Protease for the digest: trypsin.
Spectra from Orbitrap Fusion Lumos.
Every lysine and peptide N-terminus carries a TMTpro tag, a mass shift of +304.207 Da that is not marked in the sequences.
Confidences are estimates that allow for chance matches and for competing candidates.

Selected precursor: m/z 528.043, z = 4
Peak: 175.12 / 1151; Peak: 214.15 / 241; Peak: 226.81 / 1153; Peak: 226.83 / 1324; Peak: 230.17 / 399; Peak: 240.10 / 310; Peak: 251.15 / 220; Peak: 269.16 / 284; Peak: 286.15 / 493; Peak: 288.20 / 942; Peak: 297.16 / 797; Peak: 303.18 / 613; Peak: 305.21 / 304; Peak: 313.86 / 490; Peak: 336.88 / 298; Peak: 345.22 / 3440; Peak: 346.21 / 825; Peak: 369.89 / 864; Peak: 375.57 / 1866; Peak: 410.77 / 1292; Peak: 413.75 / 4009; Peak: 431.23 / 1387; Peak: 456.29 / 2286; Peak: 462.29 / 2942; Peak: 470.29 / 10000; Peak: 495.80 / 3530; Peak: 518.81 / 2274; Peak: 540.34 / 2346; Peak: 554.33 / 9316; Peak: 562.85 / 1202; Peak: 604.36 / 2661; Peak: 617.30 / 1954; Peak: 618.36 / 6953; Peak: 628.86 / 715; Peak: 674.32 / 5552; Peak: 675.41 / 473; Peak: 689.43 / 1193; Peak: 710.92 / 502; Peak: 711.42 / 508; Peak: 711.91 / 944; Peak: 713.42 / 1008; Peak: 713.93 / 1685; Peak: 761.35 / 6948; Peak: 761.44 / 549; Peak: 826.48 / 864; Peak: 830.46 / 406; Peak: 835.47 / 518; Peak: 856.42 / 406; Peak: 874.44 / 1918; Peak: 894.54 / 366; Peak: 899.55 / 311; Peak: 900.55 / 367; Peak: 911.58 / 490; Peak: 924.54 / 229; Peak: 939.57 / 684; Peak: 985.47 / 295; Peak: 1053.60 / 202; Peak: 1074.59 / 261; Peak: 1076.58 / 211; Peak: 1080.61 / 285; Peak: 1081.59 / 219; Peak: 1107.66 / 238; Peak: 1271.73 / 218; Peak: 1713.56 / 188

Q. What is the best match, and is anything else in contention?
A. {"RLDHLPAQLSGGEQQR": "almost certain, 99%"}

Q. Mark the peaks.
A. y1 (175.12); internal HL (251.15); y2-NH3 (286.15); internal PAQ (297.16); y2 (303.18); intact tag (305.21); b5+++ (313.86); b3++ (345.22); b6+++ (346.21); b7+++ (369.89); b4++ (413.75); y3 (431.23); b5++ (470.29); b6++ (518.81); b7++ (554.33); y5 (617.30); b8++ (618.36); y6 (674.32); b3 (689.43); y7 (761.35); b4 (826.48); y8-H2O (856.42); y8 (874.44); a5 (911.58); b5 (939.57); y9-NH3 (985.47); b7 (1107.66)

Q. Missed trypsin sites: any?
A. Total missed: 1 (after R1).

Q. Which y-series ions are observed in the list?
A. y1, y2, y3, y5, y6, y7 and y8.